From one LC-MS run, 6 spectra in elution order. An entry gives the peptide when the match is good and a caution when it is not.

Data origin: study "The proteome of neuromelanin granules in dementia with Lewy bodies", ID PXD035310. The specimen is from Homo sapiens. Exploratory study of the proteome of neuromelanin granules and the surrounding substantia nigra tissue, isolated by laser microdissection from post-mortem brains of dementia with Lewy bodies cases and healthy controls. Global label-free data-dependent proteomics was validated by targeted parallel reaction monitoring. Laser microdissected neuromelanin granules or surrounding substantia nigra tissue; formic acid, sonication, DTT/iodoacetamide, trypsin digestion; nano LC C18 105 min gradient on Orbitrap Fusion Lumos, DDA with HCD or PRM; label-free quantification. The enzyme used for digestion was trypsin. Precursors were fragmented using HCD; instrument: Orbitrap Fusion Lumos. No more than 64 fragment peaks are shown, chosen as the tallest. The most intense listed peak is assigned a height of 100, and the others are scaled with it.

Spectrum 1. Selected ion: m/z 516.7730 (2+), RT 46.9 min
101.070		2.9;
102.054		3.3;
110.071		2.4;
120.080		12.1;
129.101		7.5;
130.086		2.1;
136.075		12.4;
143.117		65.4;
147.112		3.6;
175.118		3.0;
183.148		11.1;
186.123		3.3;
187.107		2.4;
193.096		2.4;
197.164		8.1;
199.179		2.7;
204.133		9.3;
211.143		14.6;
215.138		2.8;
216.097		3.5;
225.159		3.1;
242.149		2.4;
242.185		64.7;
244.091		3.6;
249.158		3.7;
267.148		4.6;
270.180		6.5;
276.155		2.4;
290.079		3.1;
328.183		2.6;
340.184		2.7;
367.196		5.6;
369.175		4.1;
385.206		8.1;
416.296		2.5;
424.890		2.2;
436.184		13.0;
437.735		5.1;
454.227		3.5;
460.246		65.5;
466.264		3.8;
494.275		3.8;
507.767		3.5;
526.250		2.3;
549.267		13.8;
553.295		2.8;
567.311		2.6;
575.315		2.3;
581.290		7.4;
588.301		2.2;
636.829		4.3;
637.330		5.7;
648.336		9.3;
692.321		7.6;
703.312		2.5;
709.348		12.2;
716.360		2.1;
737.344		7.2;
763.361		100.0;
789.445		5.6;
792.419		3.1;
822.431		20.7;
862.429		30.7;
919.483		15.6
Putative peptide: [Carbamidomethyl]-LVDVIC[Carbamidomethyl]EK
Posterior probability: 75%
Competing matches: none
Assigned peaks:
  147.112 y1
  276.155 y2
  436.184 y3
  549.267 y4
  648.336 y5
  763.361 y6
  862.429 y7
  270.180 b2
  385.206 b3
  129.101 y1-18
  130.086 y1-17
  367.196 b3-18
  466.264 b4-18
  143.117 a1
  242.185 a2
  507.767 parent-18^2+
  290.079 internal-C[Carbamidomethyl]E
  328.183 internal-DVI
  102.054 immonium E

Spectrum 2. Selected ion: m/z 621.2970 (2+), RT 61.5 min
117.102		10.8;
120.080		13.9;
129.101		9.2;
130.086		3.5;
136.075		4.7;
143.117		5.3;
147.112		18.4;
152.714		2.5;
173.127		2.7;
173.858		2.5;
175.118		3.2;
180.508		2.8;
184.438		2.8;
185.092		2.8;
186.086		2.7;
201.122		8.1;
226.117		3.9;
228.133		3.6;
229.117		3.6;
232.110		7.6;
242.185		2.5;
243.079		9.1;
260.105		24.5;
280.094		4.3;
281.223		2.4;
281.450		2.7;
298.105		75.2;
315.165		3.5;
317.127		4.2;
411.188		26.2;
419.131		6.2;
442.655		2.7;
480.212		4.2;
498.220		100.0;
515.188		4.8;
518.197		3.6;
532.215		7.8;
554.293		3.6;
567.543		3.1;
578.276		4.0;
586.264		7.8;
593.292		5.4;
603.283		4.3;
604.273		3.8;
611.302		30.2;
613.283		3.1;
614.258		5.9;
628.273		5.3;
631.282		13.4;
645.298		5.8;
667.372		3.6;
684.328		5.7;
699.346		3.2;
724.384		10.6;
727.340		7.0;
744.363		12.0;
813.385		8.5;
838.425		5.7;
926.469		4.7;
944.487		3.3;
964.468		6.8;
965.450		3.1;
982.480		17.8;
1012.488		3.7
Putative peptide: VC[Carbamidomethyl]GSNLLSIC[Trioxidation]K
Posterior probability: 90%
Competing matches: none
Elemental formula: C49H88N14O19S2; Cleavages seen: 9 of 10; Species: Homo sapiens; Order not shown by the fragments: V1-C2
Assigned peaks:
  147.112 y1
  298.105 y2
  411.188 y3
  498.220 y4
  611.302 y5
  724.384 y6
  838.425 y7
  982.480 y9
  260.105 b2
  317.127 b3
  518.197 b5
  631.282 b6
  744.363 b7
  944.487 b9
  129.101 y1-18
  130.086 y1-17
  280.094 y2-18
  480.212 y4-18
  593.292 y5-18
  964.468 y9-18
  965.450 y9-17
  614.258 b6-17
  727.340 b7-17
  813.385 b8-18
  926.469 b9-18
  232.110 a2
  173.127 internal-LS-28
  201.122 internal-LS
  228.133 internal-NL
  315.165 internal-SNL
  419.131 internal-C[Carbamidomethyl]GSN

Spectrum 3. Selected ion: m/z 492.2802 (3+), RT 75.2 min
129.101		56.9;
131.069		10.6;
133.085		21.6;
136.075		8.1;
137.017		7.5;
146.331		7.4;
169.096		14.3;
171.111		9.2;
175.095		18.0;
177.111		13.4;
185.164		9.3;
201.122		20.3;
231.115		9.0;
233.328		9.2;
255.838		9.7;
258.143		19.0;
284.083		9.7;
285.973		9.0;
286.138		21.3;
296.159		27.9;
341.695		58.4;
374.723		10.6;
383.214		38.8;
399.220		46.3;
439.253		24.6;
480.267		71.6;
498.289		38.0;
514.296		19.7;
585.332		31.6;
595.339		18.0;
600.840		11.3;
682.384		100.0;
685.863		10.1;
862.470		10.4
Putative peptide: [Carbamidomethyl]-VELVPPTPAEIPR
Posterior probability: 70%
Competing matches: none
Assigned peaks:
  514.296 y4
  585.332 y5
  682.384 y6
  341.695 y6^2+
  286.138 b2
  399.220 b3
  498.289 b4
  595.339 b5
  383.214 y7-18^2+
  862.470 y8-18
  480.267 y9-18^2+
  129.101 a1
  258.143 a2
  169.096 internal-PA
  296.159 internal-PPT
  439.253 internal-ELVP

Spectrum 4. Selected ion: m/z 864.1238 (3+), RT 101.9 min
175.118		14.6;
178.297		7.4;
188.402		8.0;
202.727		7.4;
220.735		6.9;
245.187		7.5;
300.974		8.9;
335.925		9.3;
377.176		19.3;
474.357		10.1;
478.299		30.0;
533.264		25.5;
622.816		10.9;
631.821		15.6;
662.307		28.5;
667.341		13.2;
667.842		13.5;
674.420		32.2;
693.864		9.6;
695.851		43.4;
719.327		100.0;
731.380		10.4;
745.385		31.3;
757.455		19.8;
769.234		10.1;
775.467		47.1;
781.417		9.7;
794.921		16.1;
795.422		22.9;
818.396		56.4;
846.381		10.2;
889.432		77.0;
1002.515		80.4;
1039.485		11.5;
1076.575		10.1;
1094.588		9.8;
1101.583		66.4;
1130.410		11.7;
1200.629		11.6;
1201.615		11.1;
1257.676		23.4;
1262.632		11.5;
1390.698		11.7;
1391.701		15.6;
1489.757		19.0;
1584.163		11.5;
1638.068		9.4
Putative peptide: [Carbamidomethyl]-LPPLPVTP[Oxidation]GMEGAGVVIAVGEGVSDR
Posterior probability: 45%
Competing matches: [Carbamidomethyl]-LPPLPVTPGM[Oxidation]EGAGVVIAVGEGVSDR, probability 20%
The peaks do not settle the modification site.
Assigned peaks (first sequence):
  175.118 y1
  377.176 y3
  533.264 y5
  662.307 y6
  719.327 y7
  818.396 y8
  889.432 y9
  1002.515 y10
  1101.583 y11
  1257.676 y13
  478.299 b4
  674.420 b6
  775.467 b7
  1076.575 b10
  1262.632 b12
  1390.698 b14
  1489.757 b15
  1201.615 y25-18^2+
  757.455 b7-18
  1391.701 b14 13C

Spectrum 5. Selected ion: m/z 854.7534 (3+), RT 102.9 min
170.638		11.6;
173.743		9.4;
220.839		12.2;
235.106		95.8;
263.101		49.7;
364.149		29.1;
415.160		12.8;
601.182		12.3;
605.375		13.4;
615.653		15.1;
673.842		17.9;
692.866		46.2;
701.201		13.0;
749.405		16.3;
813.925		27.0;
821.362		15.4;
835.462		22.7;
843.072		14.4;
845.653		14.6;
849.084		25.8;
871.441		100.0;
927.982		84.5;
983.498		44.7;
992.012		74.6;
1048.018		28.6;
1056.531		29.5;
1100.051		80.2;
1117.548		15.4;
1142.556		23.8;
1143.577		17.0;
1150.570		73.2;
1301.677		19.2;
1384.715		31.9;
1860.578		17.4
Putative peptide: DFTSEQIDEILQNH[Carbamidomethyl]TEIVFAR
Posterior probability: 70%
Competing matches: none
Assigned peaks:
  605.375 y5
  835.462 y7
  1143.577 y9
  1384.715 y11
  692.866 y11^2+
  749.405 y12^2+
  813.925 y13^2+
  871.441 y14^2+
  927.982 y15^2+
  992.012 y16^2+
  1056.531 y17^2+
  1100.051 y18^2+
  1150.570 y19^2+
  263.101 b2
  364.149 b3
  821.362 b7
  983.498 y16-17^2+
  1048.018 y17-17^2+
  235.106 a2

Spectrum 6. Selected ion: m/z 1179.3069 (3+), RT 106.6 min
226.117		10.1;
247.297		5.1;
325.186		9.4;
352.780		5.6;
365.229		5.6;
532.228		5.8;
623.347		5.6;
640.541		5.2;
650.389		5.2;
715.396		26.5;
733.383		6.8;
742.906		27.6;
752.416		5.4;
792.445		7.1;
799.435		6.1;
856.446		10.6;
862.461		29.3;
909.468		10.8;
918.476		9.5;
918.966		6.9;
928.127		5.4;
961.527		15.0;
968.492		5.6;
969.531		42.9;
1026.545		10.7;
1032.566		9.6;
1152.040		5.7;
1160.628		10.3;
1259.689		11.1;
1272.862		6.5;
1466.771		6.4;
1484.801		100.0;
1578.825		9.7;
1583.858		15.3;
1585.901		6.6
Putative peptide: [Carbamidomethyl]-IKQDSNLIGPEGGVLSSTVVPQVQAVFPEGALTK
Posterior probability: 35%
Competing matches: none
Assigned peaks:
  715.396 y7
  862.461 y8
  961.527 y9
  1032.566 y10
  1160.628 y11
  1259.689 y12
  1484.801 y14
  742.906 y14^2+
  1583.858 y15
  792.445 y15^2+
  856.446 b7
  969.531 b8
  1026.545 b9
  733.383 b14^2+
  1578.825 b15
  1466.771 y14-18
  918.476 b18-18^2+
  918.966 b18-17^2+
  968.492 b19-17^2+
  226.117 internal-PQ
  325.186 internal-VPQ
  623.347 internal-PQVQAV